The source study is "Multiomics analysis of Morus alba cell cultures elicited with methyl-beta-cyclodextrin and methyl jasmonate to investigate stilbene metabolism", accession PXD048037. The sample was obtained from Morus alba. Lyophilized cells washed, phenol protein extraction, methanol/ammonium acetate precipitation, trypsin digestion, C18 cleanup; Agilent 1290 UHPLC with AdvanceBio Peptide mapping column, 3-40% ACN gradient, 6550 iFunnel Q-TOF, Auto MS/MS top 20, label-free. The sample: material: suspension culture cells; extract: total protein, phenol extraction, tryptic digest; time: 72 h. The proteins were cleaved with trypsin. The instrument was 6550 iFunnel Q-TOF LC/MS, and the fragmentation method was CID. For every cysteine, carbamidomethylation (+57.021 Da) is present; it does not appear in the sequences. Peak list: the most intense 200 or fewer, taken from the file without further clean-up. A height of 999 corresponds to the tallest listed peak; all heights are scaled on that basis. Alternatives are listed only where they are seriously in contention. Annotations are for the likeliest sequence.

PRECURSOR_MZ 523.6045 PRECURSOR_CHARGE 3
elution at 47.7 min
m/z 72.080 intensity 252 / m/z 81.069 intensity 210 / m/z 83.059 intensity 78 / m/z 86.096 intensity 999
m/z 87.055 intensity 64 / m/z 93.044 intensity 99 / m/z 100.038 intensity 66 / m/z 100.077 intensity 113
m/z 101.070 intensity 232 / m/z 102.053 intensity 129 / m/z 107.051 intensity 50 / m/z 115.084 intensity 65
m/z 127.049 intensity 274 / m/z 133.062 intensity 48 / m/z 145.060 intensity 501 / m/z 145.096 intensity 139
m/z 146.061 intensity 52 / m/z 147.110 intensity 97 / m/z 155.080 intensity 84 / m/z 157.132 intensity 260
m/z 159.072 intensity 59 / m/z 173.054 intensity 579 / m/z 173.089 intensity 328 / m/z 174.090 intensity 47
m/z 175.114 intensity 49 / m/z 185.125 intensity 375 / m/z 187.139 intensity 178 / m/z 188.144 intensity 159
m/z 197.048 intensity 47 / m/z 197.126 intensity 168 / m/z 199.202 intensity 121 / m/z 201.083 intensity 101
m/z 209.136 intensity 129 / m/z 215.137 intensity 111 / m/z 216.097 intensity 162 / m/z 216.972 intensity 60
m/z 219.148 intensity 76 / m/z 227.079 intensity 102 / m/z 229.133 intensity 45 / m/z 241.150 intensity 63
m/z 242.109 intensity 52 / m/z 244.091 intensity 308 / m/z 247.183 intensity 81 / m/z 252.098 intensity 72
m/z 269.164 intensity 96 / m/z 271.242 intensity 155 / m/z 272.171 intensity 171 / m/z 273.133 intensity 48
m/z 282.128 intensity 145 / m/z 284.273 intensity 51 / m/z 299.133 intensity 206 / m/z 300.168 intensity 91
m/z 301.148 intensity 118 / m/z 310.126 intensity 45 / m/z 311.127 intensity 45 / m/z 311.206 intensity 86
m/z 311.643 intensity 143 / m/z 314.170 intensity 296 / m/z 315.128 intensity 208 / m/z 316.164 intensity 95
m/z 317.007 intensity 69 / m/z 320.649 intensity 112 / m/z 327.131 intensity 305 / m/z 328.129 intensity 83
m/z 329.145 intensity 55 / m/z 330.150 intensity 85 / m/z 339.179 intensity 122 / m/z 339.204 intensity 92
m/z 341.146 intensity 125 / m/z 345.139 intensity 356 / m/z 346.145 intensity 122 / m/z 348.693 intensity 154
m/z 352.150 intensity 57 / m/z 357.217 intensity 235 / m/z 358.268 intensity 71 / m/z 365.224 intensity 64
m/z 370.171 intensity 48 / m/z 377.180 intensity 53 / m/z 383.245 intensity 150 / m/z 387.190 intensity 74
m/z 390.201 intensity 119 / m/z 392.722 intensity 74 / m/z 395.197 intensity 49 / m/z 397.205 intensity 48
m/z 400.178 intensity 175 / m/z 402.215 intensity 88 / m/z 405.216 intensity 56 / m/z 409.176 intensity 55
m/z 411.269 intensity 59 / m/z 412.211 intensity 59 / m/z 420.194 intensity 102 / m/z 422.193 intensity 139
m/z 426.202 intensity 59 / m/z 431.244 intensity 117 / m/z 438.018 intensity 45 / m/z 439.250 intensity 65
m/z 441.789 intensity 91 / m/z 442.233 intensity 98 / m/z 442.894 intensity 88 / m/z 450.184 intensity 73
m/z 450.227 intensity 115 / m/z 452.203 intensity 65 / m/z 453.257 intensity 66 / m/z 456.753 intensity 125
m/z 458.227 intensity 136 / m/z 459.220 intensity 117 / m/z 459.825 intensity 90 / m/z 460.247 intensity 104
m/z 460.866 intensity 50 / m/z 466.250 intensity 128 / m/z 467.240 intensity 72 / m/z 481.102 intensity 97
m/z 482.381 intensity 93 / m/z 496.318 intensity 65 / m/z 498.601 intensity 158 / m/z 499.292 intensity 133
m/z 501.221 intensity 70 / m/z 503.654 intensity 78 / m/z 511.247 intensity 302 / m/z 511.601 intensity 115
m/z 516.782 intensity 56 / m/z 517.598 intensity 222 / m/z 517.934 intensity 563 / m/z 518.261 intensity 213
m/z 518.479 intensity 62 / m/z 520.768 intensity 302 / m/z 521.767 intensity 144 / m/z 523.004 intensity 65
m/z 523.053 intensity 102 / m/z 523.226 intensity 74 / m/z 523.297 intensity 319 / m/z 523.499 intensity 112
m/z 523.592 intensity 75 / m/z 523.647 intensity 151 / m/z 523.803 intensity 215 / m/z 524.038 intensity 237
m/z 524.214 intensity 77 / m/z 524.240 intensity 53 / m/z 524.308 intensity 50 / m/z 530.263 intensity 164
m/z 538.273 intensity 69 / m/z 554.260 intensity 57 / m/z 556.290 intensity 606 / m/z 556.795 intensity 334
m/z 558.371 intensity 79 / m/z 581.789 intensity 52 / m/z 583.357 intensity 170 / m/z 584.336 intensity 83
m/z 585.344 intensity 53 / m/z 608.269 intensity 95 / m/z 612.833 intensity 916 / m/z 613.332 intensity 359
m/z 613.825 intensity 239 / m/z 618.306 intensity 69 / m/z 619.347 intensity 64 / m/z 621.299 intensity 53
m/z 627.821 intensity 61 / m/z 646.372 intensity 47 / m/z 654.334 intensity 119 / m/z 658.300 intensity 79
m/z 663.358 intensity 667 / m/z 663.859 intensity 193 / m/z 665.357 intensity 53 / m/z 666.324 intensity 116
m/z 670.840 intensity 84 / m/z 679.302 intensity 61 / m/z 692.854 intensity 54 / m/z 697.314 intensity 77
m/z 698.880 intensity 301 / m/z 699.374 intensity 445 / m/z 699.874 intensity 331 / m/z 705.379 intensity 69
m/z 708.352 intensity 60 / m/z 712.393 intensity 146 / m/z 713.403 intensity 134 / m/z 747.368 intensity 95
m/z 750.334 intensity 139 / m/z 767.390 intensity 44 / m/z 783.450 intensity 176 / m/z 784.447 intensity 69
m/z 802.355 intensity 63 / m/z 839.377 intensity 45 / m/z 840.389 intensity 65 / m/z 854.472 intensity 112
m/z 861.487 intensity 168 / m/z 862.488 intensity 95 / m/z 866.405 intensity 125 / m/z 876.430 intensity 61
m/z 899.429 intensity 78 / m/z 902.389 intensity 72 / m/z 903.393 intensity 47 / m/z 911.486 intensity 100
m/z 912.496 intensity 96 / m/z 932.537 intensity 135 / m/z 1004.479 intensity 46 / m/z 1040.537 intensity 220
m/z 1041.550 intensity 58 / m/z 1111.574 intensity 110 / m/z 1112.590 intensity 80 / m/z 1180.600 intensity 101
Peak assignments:
86.096: L/I immonium
612.833: y12²⁺
663.358: y13²⁺
556.290: y11²⁺
173.054: b2
517.934: precursor-NH3³⁺
145.060: a2
613.332: y12²⁺ iso1
345.139: b4
556.795: y11²⁺ iso1
244.091: b3
327.131: b4-H2O
511.247: b6-H2O
520.768: y10²⁺
698.880: y14²⁺
314.170: internal LAE
72.080: V immonium
517.598: precursor-H2O³⁺
1040.537: y10
663.859: y13²⁺ iso1
783.450: y7
583.357: y5
197.126: internal TL-H2O
216.097: a3
383.245: y3
712.393: y6
458.227: b5
713.403: y6 iso1
466.250: y14³⁺
346.145: b4 iso1
854.472: y8
215.137: internal TL
1111.574: y11
911.486: y9
912.496: y9 iso1
658.300: b7
697.314: b8-H2O
784.447: y7 iso1
496.318: y4
329.145: internal AEGA
146.061: a2 iso1
839.377: b10-H2O
What it could be:
* GDATLAEGAAESLHVK (confidence 0.99)
Modified residues: none; Molecular formula: C66H109N19O25; Bond coverage: 12 of 15; From protein: Fructose-bisphosphate aldolase (L484_013807, W9R450); Residues: 339-354; Precursor neutral mass: 1567.792 Da